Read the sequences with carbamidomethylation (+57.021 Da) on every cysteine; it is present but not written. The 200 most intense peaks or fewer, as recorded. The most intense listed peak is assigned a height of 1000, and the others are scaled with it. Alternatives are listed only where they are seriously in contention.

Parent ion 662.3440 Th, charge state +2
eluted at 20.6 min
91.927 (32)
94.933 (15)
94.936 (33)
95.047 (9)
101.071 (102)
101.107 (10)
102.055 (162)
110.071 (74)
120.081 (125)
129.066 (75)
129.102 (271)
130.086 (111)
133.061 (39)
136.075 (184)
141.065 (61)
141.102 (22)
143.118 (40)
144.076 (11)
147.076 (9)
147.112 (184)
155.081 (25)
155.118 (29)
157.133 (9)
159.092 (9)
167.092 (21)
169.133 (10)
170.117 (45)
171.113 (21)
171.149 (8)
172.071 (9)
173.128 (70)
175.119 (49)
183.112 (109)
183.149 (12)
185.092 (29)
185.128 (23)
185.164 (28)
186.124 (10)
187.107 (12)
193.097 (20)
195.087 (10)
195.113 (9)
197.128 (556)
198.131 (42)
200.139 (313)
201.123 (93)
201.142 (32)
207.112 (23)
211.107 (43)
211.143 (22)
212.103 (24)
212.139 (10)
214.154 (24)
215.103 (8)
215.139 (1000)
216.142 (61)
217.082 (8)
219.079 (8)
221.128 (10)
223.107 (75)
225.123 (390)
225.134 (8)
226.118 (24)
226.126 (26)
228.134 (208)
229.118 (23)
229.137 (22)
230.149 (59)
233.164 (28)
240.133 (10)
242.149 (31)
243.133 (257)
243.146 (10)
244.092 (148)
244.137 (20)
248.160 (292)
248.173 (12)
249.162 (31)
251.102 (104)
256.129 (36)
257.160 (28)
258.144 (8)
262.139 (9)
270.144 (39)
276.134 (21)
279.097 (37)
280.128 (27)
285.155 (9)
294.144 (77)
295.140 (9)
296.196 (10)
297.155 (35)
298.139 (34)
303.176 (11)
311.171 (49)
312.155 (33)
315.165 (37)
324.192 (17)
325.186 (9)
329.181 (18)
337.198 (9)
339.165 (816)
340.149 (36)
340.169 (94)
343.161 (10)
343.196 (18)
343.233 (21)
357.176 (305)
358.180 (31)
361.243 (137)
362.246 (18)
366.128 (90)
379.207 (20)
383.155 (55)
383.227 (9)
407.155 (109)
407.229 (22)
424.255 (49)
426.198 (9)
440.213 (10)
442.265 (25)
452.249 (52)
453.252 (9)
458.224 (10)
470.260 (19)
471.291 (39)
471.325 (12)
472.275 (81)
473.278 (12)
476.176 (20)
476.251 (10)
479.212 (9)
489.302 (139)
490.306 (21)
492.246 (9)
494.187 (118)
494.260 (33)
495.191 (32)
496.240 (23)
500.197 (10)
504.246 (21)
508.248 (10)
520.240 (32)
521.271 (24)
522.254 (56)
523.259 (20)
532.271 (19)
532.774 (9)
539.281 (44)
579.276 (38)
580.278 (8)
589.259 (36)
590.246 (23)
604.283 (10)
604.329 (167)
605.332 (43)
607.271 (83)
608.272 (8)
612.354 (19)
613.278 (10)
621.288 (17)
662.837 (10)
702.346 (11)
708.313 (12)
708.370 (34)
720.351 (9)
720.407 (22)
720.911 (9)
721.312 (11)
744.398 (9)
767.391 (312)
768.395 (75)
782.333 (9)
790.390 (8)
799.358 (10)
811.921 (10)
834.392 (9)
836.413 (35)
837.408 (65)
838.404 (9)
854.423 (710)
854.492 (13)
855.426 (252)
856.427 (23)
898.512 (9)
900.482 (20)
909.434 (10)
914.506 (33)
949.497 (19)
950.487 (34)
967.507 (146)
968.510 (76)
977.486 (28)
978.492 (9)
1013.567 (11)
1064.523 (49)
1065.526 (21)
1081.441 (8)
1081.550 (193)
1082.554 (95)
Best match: ELNLSYDQITK (confident, 99%)
Modifications: none
Formula: C58H94N14O21
Mass error: +1.2 ppm
Share of listed intensity explained: 69%
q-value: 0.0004
Species: Coprothermobacter proteolyticus
Neutral mass: 1322.673 Da
Residues the ladder does not order: E1-L2
Peak identities: [(101.071, "imm. Q"), (101.107, "imm. K"), (102.055, "a(1)"), (129.102, "y(1)-H2O"), (130.086, "y(1)-NH3"), (136.075, "imm. Y"), (147.112, "y(1)"), (173.128, "int LS-CO"), (183.112, "int LS-H2O"), (201.123, "int LS"), (214.154, "int QI-CO"), (215.139, "a(2)"), (216.142, "a(2) iso1"), (223.107, "int SY-CO"), (225.123, "b(2)-H2O"), (226.126, "b(2)-H2O iso1"), (230.149, "y(2)-H2O"), (242.149, "int QI"), (243.133, "b(2)"), (244.092, "int DQ"), (244.137, "b(2) iso1"), (248.160, "y(2)"), (249.162, "y(2) iso1"), (251.102, "int SY"), (279.097, "int YD"), (297.155, "int NLS-H2O"), (315.165, "int NLS"), (325.186, "int QIT-H2O"), (329.181, "a(3)"), (339.165, "b(3)-H2O"), (340.149, "b(3)-NH3"), (340.169, "b(3)-H2O iso1"), (343.196, "int QIT"), (343.233, "y(3)-H2O"), (357.176, "b(3)"), (358.180, "b(3) iso1"), (361.243, "y(3)"), (362.246, "y(3) iso1"), (366.128, "int SYD"), (407.155, "int YDQ"), (442.265, "a(4)"), (452.249, "b(4)-H2O"), (453.252, "b(4)-H2O iso1"), (458.224, "int DQIT"), (470.260, "b(4)"), (471.291, "y(4)-H2O"), (472.275, "y(4)-NH3"), (473.278, "y(4)-NH3 iso1"), (479.212, "int LSYD"), (489.302, "y(4)"), (490.306, "y(4) iso1"), (494.187, "int SYDQ"), (495.191, "int SYDQ iso1"), (520.240, "int YDQI"), (532.271, "y(9)-H2O 2+"), (532.774, "y(9)-H2O 2+ iso1"), (539.281, "b(5)-H2O"), (604.329, "y(5)"), (605.332, "y(5) iso1"), (702.346, "b(6)-H2O"), (720.351, "b(6)"), (767.391, "y(6)"), (768.395, "y(6) iso1"), (836.413, "y(7)-H2O"), (854.423, "y(7)"), (855.426, "y(7) iso1"), (856.427, "y(7) iso2"), (949.497, "y(8)-H2O"), (950.487, "y(8)-NH3"), (967.507, "y(8)"), (968.510, "y(8) iso1"), (1064.523, "y(9)-NH3"), (1065.526, "y(9)-NH3 iso1"), (1081.550, "y(9)"), (1082.554, "y(9) iso1")]
Likely also present: GLGHTGGTIDKLESIEGFR [z=3] - b(2) 171.113, y(1) 175.119, b(3) 228.134, y(3) 379.207, y(4) 508.248, b(6) 523.259, b(7) 580.278, y(6) 708.370, y(7) 837.408, b(10) 909.434

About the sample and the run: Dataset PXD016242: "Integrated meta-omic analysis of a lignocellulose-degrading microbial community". Sample conditions: organism: SEM1b microbial consortium (Ruminiclostridium thermocellum, Coprothermobacter proteolyticus, Methanothermobacter thermautotrophicus and others); material: cells from culture; medium: spruce cellulose medium; time: 18 h. Protease: trypsin. Instrument: Q Exactive (fragmentation by HCD).